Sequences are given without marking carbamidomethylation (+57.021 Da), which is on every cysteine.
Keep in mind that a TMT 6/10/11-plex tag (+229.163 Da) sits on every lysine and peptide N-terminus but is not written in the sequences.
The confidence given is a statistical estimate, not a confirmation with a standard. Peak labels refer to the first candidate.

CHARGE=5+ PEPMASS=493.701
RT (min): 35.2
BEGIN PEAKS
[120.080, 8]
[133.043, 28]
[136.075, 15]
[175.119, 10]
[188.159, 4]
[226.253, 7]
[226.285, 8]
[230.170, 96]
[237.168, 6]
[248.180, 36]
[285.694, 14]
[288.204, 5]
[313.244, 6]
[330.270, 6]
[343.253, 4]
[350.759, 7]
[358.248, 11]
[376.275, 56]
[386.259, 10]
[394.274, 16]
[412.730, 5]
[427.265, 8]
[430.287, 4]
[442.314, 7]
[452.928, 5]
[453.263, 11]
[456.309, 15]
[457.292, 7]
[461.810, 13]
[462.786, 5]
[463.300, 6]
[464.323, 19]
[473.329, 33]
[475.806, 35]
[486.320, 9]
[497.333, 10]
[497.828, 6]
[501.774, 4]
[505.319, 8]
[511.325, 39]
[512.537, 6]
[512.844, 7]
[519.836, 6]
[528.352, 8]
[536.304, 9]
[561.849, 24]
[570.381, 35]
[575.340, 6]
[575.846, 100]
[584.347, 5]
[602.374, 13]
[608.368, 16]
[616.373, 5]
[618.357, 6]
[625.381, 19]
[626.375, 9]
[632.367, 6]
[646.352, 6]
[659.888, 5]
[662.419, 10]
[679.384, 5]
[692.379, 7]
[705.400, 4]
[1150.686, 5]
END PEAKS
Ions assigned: 376.275 is y1 +K, 473.329 is y2 +P, 237.168 is y2++, 570.381 is y3 +P, 285.694 is y3++, 464.323 is y4++ +K, 528.352 is y5++ +Q, 608.368 is y6++ +C, 350.759 is b2++ +KL, 394.274 is b3++ +S, 475.806 is b4++ +Y, 511.325 is b5++ +A, 1150.686 is b6 +E, 575.846 is b6++, 625.381 is b7++ +V, 705.400 is b8++ +C, 632.367 is b10+++ +QK, 519.836 is y5-NH3++, 616.373 is b7-H2O++, 486.320 is internal QK, 646.352 is internal CQK, 133.043 is immonium C(cam), 136.075 is immonium Y, 230.170 is cleaved tag
Peptide call: KLSYAEVCQKPPK
Chance of being right: 99%
Other possibilities: none found
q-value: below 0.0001; Protein's organism: Homo sapiens; Precursor neutral mass: 2463.469 Da; Order not shown by the fragments: K1-L2

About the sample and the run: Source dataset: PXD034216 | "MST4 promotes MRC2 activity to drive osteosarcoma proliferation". The sample material stems from Homo sapiens. The sample: strain: SaOS-2; material: osteosarcoma cells; tmt mix: MST4 overexpression and empty vector control, three replicates each. The protease here was trypsin. Measured on Orbitrap Fusion (HCD).